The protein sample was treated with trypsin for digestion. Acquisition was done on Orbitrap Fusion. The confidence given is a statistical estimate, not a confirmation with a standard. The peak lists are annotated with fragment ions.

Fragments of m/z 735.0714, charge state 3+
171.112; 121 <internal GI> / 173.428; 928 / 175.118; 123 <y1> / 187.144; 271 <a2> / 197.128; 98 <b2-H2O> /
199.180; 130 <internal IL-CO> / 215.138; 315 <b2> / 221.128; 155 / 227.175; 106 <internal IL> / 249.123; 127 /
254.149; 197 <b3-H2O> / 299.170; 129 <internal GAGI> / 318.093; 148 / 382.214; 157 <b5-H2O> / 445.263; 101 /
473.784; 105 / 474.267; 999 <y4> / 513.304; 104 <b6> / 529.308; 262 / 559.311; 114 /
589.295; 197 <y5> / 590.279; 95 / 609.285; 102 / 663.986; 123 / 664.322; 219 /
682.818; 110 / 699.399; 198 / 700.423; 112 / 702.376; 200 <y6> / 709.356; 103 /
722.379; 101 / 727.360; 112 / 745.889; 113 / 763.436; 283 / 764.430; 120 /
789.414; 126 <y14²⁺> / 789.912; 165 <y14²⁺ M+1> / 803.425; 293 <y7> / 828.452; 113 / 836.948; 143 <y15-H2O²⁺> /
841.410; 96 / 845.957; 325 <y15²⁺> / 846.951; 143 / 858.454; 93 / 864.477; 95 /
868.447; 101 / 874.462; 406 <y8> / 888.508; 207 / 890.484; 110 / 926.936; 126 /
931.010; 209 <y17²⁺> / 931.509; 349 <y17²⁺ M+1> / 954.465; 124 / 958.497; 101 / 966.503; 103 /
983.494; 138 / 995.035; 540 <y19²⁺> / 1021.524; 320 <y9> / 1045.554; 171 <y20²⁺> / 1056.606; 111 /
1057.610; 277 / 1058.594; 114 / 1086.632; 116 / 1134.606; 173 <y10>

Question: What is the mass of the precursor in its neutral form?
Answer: Result 2202.192 Da; calc: (m/z − 1.00728) × 3.

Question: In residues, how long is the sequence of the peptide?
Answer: Length: 21 residues.

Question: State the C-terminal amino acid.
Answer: Arginine, R.

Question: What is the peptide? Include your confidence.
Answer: LTGAGILAEDKLFATLDPTTR
Confidence: secure

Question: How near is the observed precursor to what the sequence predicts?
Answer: The calculated m/z equals 735.0705; accordingly, the error equals +1.3 ppm.

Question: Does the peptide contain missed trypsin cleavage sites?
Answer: The chain stayed uncut after K11, which makes 1.

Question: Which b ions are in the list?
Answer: b2 and b6.